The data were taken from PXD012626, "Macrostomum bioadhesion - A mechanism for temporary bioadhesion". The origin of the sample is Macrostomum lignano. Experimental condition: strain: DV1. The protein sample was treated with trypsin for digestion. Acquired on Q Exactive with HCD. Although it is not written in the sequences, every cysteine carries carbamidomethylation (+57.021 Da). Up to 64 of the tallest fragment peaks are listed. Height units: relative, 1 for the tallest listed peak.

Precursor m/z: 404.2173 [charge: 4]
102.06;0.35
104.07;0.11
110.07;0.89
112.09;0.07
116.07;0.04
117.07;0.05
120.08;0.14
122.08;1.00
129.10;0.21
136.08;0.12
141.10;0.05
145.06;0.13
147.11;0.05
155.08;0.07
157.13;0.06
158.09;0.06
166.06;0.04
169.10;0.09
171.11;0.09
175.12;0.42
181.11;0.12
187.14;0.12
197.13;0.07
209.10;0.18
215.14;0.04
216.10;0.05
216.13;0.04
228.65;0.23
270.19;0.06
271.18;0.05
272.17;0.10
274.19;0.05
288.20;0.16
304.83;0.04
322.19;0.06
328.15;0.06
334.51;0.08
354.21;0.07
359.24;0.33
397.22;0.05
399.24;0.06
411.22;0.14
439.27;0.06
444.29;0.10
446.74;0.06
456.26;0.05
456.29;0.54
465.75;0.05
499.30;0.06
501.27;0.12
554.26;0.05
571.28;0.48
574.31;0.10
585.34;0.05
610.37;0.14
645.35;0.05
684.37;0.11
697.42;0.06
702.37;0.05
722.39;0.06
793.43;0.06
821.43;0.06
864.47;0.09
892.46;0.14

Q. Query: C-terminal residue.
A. R, arginine.

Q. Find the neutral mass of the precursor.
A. 1612.840 Da, i.e. (m/z − 1.00728) × 4.

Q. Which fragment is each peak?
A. y1 at 175.12, y2 at 288.20, y3 at 359.24, y4 at 456.29, y4 2+ at 228.65, y5 at 585.34, y6 at 722.39, y7 at 793.43, y7 2+ at 397.22, y8 2+ at 465.75, b2 at 270.19, b3 at 399.24, b4 at 456.26, b5 at 571.28, b6 at 684.37, b7 at 821.43, b7 2+ at 411.22, b8 at 892.46, b8 2+ at 446.74, y1-NH3 at 158.09, y2-NH3 at 271.18, y4-NH3 at 439.27, b5-NH3 at 554.26, a8 at 864.47, int(PA-CO) at 141.10, int(PA) at 169.10, int(HA-CO) at 181.11, int(HA) at 209.10, int(IHA) at 322.19, Imm-E at 102.06, Imm-H at 110.07, Imm-R-NH3 at 112.09

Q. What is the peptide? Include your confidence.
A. RLEGDIHAHEPAIR
Estimated confidence: 0.99

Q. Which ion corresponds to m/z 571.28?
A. The signal at m/z 571.28 is annotated b5: the first 5 residues (RLEGD), charge 1+.